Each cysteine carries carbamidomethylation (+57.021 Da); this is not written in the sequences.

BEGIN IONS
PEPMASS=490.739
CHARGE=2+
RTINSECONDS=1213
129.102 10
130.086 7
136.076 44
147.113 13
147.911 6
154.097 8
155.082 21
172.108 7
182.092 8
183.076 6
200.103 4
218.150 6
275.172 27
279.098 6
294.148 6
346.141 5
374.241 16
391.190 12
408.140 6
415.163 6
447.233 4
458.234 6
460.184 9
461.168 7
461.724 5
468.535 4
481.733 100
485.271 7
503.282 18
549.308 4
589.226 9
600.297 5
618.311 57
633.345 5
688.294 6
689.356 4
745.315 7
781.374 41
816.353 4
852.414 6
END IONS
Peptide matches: {"QAYDEVGAK": "99%"}
Mods: none; Elemental formula: C42H65N11O16; Share of listed intensity explained: 85%; Protein: Riboflavin biosynthesis protein RibD (ribD, A0A916NVJ8); Residues: 255-263; Order not shown by the fragments: none
Peak identities:
147.113 y1
218.150 y2
275.172 y3
374.241 y4
503.282 y5
618.311 y6
781.374 y7
391.190 y7^2+
852.414 y8
200.103 b2
129.102 y1-H2O
130.086 y1-NH3
485.271 y5-H2O
600.297 y6-H2O
182.092 b2-H2O
183.076 b2-NH3
346.141 b3-NH3
460.184 b4-H2O
461.168 b4-NH3
589.226 b5-H2O
688.294 b6-H2O
745.315 b7-H2O
816.353 b8-H2O
172.108 a2
481.733 prec-H2O^2+
279.098 int. YD
408.140 int. YDE
136.076 Imm-Y

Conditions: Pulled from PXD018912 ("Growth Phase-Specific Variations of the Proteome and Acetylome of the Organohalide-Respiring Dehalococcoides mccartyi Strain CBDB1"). The sample material stems from Dehalococcoides mccartyi CBDB1. Sample details: strain: CBDB1; material: cells; medium: carbonate-buffered synthetic medium with acetate, hydrogen and 1,2,3-trichlorobenzene. The sample was digested using trypsin.